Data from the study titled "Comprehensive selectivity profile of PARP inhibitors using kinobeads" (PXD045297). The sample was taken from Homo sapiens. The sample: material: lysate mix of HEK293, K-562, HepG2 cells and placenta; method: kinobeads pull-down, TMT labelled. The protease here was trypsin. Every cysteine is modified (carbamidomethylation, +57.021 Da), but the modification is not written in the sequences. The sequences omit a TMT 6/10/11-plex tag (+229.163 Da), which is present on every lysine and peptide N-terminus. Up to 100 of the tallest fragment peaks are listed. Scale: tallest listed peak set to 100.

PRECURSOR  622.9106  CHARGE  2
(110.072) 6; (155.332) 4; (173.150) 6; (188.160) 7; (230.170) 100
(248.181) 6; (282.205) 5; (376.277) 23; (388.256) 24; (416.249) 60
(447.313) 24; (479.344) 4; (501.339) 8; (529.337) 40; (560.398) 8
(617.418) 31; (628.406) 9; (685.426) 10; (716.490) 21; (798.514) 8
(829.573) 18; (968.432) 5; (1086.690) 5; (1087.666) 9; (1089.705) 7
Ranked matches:
#1 WIVGIAK, probability 0.99
Modified residues: only the fixed ones; Molecular formula: C55[13C]8H103N11[15N]2O12; Explained intensity: 86%; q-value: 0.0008; Source protein: Mitogen-activated protein kinase kinase kinase 20 (MAP3K20, Q9NYL2)
Peak annotations:
376.277: y1
447.313: y2
560.398: y3
617.418: y4
716.490: y5
829.573: y6
416.249: b1
529.337: b2
628.406: b3
685.426: b4
798.514: b5
388.256: a1
501.339: a2
230.170: intact tag